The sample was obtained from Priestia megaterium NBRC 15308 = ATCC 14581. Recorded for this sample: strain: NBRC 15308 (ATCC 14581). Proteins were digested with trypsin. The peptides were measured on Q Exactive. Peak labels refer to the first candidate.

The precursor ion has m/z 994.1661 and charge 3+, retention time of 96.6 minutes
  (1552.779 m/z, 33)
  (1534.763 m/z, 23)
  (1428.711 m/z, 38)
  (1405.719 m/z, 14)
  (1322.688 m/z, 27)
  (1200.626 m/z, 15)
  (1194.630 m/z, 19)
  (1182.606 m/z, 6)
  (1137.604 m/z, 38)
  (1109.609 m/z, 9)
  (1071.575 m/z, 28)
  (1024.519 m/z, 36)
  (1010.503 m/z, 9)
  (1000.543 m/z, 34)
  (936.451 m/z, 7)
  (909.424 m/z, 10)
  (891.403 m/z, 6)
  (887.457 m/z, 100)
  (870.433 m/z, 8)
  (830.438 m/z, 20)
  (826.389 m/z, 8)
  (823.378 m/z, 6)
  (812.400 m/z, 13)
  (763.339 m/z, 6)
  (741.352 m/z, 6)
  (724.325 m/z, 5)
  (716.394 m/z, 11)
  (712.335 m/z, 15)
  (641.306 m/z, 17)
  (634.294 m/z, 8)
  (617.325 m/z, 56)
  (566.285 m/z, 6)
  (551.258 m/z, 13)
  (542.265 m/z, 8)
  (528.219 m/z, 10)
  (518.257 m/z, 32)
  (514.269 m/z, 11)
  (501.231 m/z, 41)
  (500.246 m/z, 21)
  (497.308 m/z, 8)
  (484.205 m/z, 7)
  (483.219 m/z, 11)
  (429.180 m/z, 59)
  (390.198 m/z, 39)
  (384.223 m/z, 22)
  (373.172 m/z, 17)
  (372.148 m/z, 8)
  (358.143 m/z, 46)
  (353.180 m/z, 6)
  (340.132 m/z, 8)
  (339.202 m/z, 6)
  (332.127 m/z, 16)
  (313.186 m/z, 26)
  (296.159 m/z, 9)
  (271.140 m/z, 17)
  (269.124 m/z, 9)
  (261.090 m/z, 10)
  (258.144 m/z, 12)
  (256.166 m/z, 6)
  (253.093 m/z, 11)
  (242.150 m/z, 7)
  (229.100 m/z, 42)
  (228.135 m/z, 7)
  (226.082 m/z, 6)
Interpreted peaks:
390.198: y3
518.257: y4
617.325: y5
716.394: y6
830.438: y7
887.457: y8
1000.543: y9
1071.575: y10
1200.626: y11
1428.711: y13
313.186: b3
384.223: b4
497.308: b5
1024.519: b9
1137.604: b10
1194.630: b11
1322.688: b12
1552.779: b14
258.144: y2-H2O
373.172: y3-NH3
500.246: y4-H2O
501.231: y4-NH3
870.433: y8-NH3
296.159: b3-NH3
1405.719: b13-H2O
1534.763: b14-H2O
1109.609: a10
228.135: int(VQ)
229.100: int(PM)
242.150: int(LQ)
253.093: int(HD)
261.090: int(ME)
271.140: int(GNV)
332.127: int(MEA)
340.132: int(EPM-H2O)
358.143: int(EPM)
429.180: int(PMEA)
528.219: int(FQHD)
542.265: int(PMEAI)
Matches:
1. ALQALFQHDLGQTEPMEAIGNVVQNEK: almost certain, 99%
PTMs: none | Calculated monoisotopic mass: 2979.4760 Da | Precursor error: +0.2 ppm | Explained intensity: 82% | Bond coverage: 17 of 26 | Residues whose order the peaks leave open: A1-Q3, F6-D9, T13-E14, P15-M16, N25-K27